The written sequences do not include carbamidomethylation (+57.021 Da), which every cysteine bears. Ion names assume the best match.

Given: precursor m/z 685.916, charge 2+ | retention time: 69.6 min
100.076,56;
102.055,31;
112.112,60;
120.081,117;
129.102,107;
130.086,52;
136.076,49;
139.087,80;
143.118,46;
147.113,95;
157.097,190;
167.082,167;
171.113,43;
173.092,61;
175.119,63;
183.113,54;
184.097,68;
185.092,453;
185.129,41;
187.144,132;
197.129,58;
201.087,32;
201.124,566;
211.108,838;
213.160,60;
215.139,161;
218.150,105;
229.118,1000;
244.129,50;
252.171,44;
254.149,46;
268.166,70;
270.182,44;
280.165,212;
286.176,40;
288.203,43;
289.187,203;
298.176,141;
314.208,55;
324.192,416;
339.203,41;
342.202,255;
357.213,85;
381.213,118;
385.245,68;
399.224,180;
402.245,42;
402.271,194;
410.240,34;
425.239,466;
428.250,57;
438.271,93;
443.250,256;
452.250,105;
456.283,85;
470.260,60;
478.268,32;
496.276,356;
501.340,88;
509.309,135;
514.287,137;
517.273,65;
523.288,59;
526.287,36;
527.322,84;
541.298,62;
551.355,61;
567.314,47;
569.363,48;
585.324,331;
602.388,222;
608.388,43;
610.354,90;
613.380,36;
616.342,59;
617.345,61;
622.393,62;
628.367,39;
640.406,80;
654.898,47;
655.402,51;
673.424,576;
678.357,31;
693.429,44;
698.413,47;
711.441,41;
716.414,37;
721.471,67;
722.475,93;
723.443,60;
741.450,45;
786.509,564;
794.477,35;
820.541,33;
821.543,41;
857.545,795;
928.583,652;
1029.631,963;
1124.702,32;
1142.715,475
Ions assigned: 147.113 is y1, 218.150 is y2, 289.187 is y3, 402.271 is y4, 501.340 is y5, 602.388 is y6, 673.424 is y7, 786.509 is y8, 857.545 is y9, 928.583 is y10, 1029.631 is y11, 1142.715 is y12, 229.118 is b2, 342.202 is b3, 443.250 is b4, 514.287 is b5, 585.324 is b6, 698.413 is b7, 129.102 is y1-H2O, 130.086 is y1-NH3, 385.245 is y4-NH3, 456.283 is y10-NH3++, 1124.702 is y12-H2O, 613.380 is y13-H2O++, 211.108 is b2-H2O, 324.192 is b3-H2O, 425.239 is b4-H2O, 496.276 is b5-H2O, 567.314 is b6-H2O, 100.076 is a1, 201.124 is a2, 314.208 is a3, 173.092 is int TA, 185.129 is int AI, 187.144 is int TL-CO, 197.129 is int TL-H2O, 213.160 is int VL, 215.139 is int TL, 244.129 is int TAA, 268.166 is int LTA-H2O, 286.176 is int LTA, 357.213 is int LTAA
Match: [+26.0157]-TTLTAAIATVLAAK
ID confidence: 85%
Modifications: an acetaldehyde adduct on the N-terminus
Theoretical neutral mass: 1369.8181 Da
Share of listed intensity explained: 71%
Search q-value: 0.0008
Source protein: Elongation factor Tu (tuf1, Q0K5Z9)
Residues: 26-39
Taxon: Cupriavidus necator
Order taken from the database: T1-T2

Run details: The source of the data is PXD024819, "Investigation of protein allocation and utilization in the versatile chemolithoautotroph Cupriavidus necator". The sample under study is from Cupriavidus necator H16. Recorded for this sample: strain: H16 (DSM 428); genome: GCA_000009285.2; material: whole cells; setting: chemostat steady state; medium: minimal medium, ammonium limitation (fructose carbon source); dilution rate: 0.25 per hour. The proteins underwent trypsin digestion. The instrument was Q Exactive HF, and the fragmentation method was HCD.